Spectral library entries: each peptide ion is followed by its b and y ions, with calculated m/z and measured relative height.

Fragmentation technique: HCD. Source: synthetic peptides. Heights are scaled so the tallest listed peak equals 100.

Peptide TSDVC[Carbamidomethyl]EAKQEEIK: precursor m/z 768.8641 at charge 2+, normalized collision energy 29
1277.531 (53) (b11)
1134.546 (81) (y9)
974.515 (36) (y8)
845.473 (34) (y7)
774.436 (21) (y6)
718.340 (19) (y12++)
674.824 (78) (y11++)
646.341 (32) (y5)
639.269 (23) (b11++)
617.311 (100) (y10++)
567.777 (54) (y9++)
563.213 (26) (b5)
403.182 (39) (b4)
304.114 (65) (b3)
260.197 (61) (y2)
147.113 (60) (y1)

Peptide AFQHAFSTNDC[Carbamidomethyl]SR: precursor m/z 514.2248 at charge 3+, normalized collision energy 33
1057.437 (16) (y9)
986.400 (13) (y8)
839.331 (26) (y7)
789.368 (9) (b7)
752.299 (32) (y6)
702.336 (31) (b6)
651.252 (100) (y5)
597.751 (6) (y10++)
555.267 (55) (b5)
537.209 (84) (y4)
484.230 (30) (b4)
422.182 (70) (y3)
262.151 (22) (y2)
219.113 (18) (b2)
175.119 (28) (y1)

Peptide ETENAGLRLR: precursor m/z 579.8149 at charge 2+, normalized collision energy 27
984.511 (31) (b9)
928.532 (5) (y8)
871.427 (9) (b8)
799.490 (5) (y7)
685.447 (7) (y6)
614.410 (13) (y5)
545.220 (8) (b5)
515.294 (100) (y9++)
464.770 (18) (y8++)
444.304 (5) (y3)
400.248 (71) (y7++)
343.227 (4) (y6++)
288.203 (10) (y2)
231.098 (9) (b2)
175.119 (57) (y1)

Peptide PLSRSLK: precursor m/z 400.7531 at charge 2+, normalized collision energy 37
703.446 (100) (y6)
590.362 (73) (y5)
541.309 (13) (b5)
454.277 (9) (b4)
347.229 (6) (y3)
260.197 (21) (y2)
252.169 (9) (y4++)
211.144 (25) (b2)
147.113 (67) (y1)

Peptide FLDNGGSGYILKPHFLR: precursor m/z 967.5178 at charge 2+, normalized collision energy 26
1673.876 (14) (y15)
1265.652 (13) (b12)
1243.731 (14) (y10)
1186.709 (11) (y9)
910.562 (28) (y7)
893.984 (12) (y16++)
837.442 (42) (y15++)
797.478 (34) (y6)
779.928 (43) (y14++)
669.383 (100) (y5)
175.119 (11) (y1)

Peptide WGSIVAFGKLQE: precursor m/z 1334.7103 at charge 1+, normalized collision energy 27
1187.657 (54) (b11)
1091.609 (10) (y10)
1059.599 (100) (b10)
946.515 (38) (b9)
891.493 (20) (y8)
818.420 (8) (b8)
792.425 (51) (y7)
761.398 (17) (b7)
721.388 (51) (y6)
614.330 (12) (b6)
574.320 (73) (y5)
517.298 (34) (y4)
444.224 (6) (b4)
331.140 (9) (b3)
276.119 (5) (y2)

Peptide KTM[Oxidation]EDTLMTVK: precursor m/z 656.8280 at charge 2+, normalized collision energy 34
1184.554 (45) (y10)
1166.543 (18) (b10)
1083.506 (21) (y9)
1067.475 (32) (b9)
966.427 (36) (b8)
936.471 (38) (y8)
835.387 (77) (b7)
807.428 (31) (y7)
722.303 (24) (b6)
692.401 (31) (y6)
621.255 (17) (b5)
591.353 (8) (y5)
478.269 (26) (y4)
347.229 (41) (y3)
246.181 (50) (y2)
230.150 (17) (b2)
147.113 (100) (y1)

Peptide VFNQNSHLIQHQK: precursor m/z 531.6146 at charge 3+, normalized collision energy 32
1232.649 (1) (y10)
1104.591 (9) (y9)
990.548 (9) (y8)
903.516 (10) (y7)
766.457 (13) (y6)
747.384 (71) (y12++)
673.850 (100) (y11++)
653.373 (17) (y5)
616.828 (11) (y10++)
552.799 (12) (y9++)
540.289 (11) (y4)
495.778 (4) (y8++)
489.246 (1) (b4)
452.262 (3) (y7++)
412.230 (17) (y3)
383.732 (1) (y6++)
361.187 (2) (b3)
275.171 (11) (y2)
247.144 (17) (b2)
147.113 (3) (y1)

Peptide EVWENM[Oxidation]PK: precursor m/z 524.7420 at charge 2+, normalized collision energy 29
919.434 (1) (y7)
820.366 (100) (y6)
634.286 (75) (y5)
544.240 (1) (b4)
505.244 (48) (y4)
460.221 (2) (y7++)
415.198 (2) (b3)
410.687 (38) (y6++)
391.201 (9) (y3)
244.166 (20) (y2)
229.118 (19) (b2)
147.113 (2) (y1)